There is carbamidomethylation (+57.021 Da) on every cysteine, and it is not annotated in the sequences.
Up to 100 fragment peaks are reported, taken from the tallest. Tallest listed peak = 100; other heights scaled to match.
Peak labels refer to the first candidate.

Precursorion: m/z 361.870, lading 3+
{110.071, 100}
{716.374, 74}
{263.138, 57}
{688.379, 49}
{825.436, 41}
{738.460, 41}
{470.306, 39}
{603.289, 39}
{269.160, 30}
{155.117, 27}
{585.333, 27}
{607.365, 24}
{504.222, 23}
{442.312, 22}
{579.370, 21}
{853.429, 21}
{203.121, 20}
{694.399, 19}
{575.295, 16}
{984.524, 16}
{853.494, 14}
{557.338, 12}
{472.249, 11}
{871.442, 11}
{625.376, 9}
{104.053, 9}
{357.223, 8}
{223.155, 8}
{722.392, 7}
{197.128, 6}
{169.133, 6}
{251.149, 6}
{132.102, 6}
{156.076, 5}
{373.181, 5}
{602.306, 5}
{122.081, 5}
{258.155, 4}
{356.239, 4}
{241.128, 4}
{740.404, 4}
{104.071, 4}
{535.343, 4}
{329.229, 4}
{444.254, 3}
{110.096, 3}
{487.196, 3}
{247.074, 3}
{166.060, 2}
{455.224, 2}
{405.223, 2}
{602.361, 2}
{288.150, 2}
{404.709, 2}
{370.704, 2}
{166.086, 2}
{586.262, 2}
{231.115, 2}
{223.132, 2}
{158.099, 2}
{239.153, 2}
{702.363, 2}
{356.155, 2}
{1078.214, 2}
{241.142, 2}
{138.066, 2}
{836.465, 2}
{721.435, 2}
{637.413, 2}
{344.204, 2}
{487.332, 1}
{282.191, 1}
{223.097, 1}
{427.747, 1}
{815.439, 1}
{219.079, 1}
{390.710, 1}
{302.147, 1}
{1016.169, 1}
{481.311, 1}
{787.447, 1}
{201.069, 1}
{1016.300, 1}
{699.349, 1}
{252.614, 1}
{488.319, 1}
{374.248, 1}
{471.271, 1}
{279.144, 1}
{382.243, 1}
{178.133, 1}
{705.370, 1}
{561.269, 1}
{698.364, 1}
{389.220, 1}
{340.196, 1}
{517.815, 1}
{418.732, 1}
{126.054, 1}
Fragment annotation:
y1 132.102
y2 269.160
y3 382.243
y4 481.311
y5 637.413
y6 738.460
y7 853.494
y8 984.524
b2 231.115
b5 603.289
b5²⁺ 302.147
b6 702.363
b7 815.439
y2-H2O 251.149
y6-NH3 721.435
y7-NH3 836.465
y7-NH3²⁺ 418.732
b5-NH3 586.262
a2 203.121
a5 575.295
a7 787.447
internal TRV 357.223
internal DTR 373.181
internal TRVI 470.306
internal DTRV 472.249
internal MDTR 504.222
imm(M) 104.053
imm(H) 110.071
Top hit: VMDTRVIHI [very strong]
Monoisotopic mass: 1082.5906 Da
Bonds covered: 8 of 8
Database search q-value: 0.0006
Source protein: Cyclic AMP-dependent transcription factor ATF-6 beta (ATF6B, Q99941)
Protein positions: 649-657
Residues whose order the peaks leave open: none

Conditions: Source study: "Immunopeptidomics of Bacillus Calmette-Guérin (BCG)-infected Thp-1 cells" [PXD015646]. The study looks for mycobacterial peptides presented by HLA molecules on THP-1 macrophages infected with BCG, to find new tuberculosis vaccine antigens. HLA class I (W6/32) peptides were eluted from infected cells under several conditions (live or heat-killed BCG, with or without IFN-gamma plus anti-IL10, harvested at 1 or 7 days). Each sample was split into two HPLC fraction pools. Sample details: organism: Homo sapiens infected with Mycobacterium bovis BCG; strain: THP-1; material: macrophage-like cells (PMA-differentiated); treatment: infection with BCG-GFP; extract: HLA class I-bound peptides (W6/32 immunoprecipitation); fraction: pooled odd HPLC fractions. The peptides were analyzed without enzymatic digestion. Spectra were acquired on Orbitrap Fusion Lumos.